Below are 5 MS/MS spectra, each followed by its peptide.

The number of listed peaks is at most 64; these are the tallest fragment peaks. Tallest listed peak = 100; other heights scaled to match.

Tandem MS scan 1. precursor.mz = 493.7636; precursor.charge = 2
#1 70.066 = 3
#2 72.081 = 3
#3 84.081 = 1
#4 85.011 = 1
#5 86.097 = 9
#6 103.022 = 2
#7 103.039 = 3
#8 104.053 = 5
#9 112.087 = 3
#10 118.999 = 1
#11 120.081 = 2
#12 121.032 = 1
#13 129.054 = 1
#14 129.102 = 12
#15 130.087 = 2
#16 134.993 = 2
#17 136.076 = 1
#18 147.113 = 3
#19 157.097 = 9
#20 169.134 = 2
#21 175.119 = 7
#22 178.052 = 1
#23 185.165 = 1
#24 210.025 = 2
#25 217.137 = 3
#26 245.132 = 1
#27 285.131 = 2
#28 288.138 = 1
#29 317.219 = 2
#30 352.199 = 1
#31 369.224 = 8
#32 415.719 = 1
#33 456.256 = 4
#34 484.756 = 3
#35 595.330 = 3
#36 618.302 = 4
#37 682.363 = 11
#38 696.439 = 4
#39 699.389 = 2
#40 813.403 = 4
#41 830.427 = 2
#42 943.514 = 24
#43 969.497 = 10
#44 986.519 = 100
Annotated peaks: y1 = 175.12 | y3 = 369.22 | y6 = 699.39 | y7 = 830.43 | y7(2+) = 415.72 | b1 = 157.10 | b2 = 288.14 | b5 = 618.30 | y3-NH3 = 352.20 | y5-NH3 = 595.33 | y6-NH3 = 682.36 | y7-NH3 = 813.40 | a1 = 129.10 | p-H2O(2+) = 484.76 | p = 986.52 | immonium P = 70.07 | immonium L/I = 86.10 | immonium M = 104.05 | immonium R-NH3 = 112.09
Candidate sequences:
- [Carbamyl]-LMSSRPPR, 90%
Theoretical neutral mass: 985.5127 Da; Neutral mass: 985.513 Da; Order not fixed by the main ion series: S3-R5

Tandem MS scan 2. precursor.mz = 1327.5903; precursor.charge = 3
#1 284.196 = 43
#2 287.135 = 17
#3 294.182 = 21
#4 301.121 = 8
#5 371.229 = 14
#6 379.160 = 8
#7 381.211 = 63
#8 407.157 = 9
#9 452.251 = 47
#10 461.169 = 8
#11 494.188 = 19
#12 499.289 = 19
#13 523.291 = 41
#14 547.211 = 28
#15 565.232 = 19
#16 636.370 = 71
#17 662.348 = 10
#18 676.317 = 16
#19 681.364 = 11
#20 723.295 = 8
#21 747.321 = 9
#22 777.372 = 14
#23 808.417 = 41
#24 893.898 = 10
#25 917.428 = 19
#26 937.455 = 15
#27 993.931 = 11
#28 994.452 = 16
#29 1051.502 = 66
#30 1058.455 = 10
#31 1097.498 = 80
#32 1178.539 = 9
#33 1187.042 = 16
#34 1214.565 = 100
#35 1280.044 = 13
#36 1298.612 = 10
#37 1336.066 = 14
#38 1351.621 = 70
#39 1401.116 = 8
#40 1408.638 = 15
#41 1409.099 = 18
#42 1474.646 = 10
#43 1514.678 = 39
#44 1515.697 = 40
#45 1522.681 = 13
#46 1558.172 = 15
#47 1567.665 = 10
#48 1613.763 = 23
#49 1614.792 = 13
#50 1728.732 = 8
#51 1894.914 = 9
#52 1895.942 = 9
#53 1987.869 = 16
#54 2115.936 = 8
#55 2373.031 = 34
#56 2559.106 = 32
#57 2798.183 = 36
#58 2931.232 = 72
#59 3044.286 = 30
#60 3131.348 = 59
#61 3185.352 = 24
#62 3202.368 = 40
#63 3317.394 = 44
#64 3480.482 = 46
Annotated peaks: y2 = 294.18 | y3 = 381.21 | y4 = 452.25 | y5 = 523.29 | y6 = 636.37 | y8 = 808.42 | y9 = 937.46 | y10 = 1051.50 | y11 = 1214.57 | y12 = 1351.62 | y12(2+) = 676.32 | y13 = 1514.68 | y14 = 1613.76 | y18(2+) = 993.93 | y23 = 2373.03 | y23(2+) = 1187.04 | y25 = 2559.11 | y25(2+) = 1280.04 | y28 = 2931.23 | y29 = 3044.29 | y29(2+) = 1522.68 | y30 = 3131.35 | y31 = 3202.37 | y32 = 3317.39 | y33 = 3480.48 | b3 = 284.20 | b4 = 371.23 | b5 = 499.29 | b6 = 662.35 | b7 = 777.37 | b33(2+) = 1728.73 | y26-NH3(2+) = 1336.07 | y27-H2O = 2798.18 | y31-NH3 = 3185.35 | b9-H2O = 917.43 | internal-ASQ = 287.14 | internal-SQY = 379.16 | internal-QYD = 407.16 | internal-SQYD = 494.19
Candidate sequences:
- VLASQYDASLDQEGESGNGASNGDVYHYNEGDLAASFK selected as M+2, 98%
Theoretical neutral mass: 3977.7464 Da; Neutral mass: 3979.749 Da (M+2 peak); Order not fixed by the main ion series: V1-A3, D11-E13, G14-E15, S16-A20, S21-D24, G31-D32, F37-K38

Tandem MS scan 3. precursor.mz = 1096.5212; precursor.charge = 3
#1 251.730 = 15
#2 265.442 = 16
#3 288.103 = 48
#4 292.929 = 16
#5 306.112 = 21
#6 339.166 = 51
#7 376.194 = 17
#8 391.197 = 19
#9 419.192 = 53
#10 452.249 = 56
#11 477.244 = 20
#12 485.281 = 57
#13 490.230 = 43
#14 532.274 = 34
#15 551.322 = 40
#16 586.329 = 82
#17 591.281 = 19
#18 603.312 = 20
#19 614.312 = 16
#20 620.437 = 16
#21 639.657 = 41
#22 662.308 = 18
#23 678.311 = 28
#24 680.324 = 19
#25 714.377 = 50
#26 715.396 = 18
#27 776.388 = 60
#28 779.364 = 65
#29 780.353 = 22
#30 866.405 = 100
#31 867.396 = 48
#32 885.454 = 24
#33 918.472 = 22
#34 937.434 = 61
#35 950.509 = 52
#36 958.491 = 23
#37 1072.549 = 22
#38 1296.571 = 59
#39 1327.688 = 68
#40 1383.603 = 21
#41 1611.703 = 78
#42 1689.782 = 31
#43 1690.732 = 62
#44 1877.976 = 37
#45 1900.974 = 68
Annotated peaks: y3 = 376.19 | y4 = 477.24 | y5 = 591.28 | y6 = 678.31 | y7 = 779.36 | y8 = 866.41 | y9 = 937.43 | y13 = 1296.57 | y14 = 1383.60 | y16 = 1611.70 | b3 = 306.11 | b4 = 419.19 | b5 = 532.27 | b6 = 603.31 | b3-H2O = 288.10 | a4 = 391.20
Candidate sequences:
- SSMILAPNSVSNIFNVNNSGSNTASTSNTNSR selected as M+2, 90%
Theoretical neutral mass: 3284.5328 Da; Neutral mass: 3286.542 Da (M+2 peak); Order not fixed by the main ion series: S1-M3, P7-V16, G20-T23, N30-R32

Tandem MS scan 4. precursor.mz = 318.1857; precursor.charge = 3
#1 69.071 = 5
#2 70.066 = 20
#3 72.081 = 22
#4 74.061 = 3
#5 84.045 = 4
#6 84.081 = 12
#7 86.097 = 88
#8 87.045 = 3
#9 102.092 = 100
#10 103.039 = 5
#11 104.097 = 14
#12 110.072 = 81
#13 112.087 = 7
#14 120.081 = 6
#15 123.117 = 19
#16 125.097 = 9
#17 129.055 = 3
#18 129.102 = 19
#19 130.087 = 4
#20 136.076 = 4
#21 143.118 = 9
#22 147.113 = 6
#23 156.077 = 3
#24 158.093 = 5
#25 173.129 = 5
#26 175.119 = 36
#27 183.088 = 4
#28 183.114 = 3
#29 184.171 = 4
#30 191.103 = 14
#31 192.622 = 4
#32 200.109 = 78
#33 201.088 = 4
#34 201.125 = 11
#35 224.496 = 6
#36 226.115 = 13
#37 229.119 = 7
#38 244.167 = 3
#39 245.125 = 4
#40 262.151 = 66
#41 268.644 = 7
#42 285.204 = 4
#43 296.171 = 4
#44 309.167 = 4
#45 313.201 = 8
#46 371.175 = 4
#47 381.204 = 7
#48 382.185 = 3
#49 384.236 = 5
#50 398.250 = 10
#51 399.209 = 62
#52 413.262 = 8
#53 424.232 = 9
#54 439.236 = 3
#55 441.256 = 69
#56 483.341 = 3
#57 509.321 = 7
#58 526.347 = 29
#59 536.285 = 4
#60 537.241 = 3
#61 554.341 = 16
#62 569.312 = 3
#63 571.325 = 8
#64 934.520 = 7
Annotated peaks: y1 = 175.12 | y2 = 262.15 | y3 = 399.21 | y3(2+) = 200.11 | y5 = 569.31 | b2 = 313.20 | b3 = 384.24 | b3(2+) = 192.62 | b4 = 441.26 | b5 = 554.34 | y1-NH3 = 158.09 | y2-NH3 = 245.13 | y3-H2O = 381.20 | y3-NH3 = 382.19 | y3-H2O(2+) = 191.10 | b2-NH3 = 296.17 | b4-NH3 = 424.23 | a2 = 285.20 | a4 = 413.26 | a5 = 526.35 | immonium L/I = 86.10 | immonium H = 110.07 | immonium R-NH3 = 112.09
Candidate sequences:
- [Carbamyl]-RIAGIHSR, 85%
- anything else, 15%
Theoretical neutral mass: 951.5362 Da; Neutral mass: 951.535 Da; Order not fixed by the main ion series: R1-I2

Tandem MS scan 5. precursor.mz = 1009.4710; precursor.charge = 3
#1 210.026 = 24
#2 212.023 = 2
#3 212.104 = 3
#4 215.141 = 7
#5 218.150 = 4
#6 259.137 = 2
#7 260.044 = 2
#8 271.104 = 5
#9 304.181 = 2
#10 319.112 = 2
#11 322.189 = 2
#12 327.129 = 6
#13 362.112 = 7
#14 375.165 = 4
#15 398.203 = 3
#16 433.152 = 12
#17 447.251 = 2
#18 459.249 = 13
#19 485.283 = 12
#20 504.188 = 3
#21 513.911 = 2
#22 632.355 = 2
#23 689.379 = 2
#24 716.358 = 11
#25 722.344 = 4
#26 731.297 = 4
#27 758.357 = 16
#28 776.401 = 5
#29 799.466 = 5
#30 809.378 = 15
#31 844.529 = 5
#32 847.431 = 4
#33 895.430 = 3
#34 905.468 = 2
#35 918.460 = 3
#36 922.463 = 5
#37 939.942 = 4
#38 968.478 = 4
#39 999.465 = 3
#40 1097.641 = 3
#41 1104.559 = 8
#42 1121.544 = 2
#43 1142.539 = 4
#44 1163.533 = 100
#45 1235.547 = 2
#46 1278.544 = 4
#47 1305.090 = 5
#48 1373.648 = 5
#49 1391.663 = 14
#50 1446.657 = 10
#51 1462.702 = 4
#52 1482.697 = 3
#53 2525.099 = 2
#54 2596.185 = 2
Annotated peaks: y2 = 322.19 | y3 = 459.25 | y6 = 758.36 | y7 = 895.43 | y10 = 1163.53 | y11 = 1278.54 | y12 = 1391.66 | y16(2+) = 939.94 | y22(2+) = 1305.09 | b2 = 215.14 | y12-H2O = 1373.65 | b4-H2O = 398.20 | b9-H2O = 999.47 | internal-NP = 212.10 | internal-PND = 327.13 | internal-PNY = 375.17 | internal-PNYLLD = 716.36 | internal-PNDFQE = 731.30
Candidate sequences:
- TLSNPNDFQEPNYLLDPGNHPSDHFR selected as M+2, 90%
Theoretical neutral mass: 3023.3798 Da; Neutral mass: 3025.391 Da (M+2 peak); Order not fixed by the main ion series: T1-L2, S3-N4, P5-E10, P11-L14, P17-N19, P21-D23, F25-R26

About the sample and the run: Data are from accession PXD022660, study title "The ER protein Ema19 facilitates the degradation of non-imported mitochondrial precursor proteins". Species listed for the study: Chlamydomonas reinhardtii and Saccharomyces cerevisiae. Digest: trypsin. Spectra from Q Exactive HF. Where isotope peaks gave a fragment's charge, it was converted to its singly charged m/z.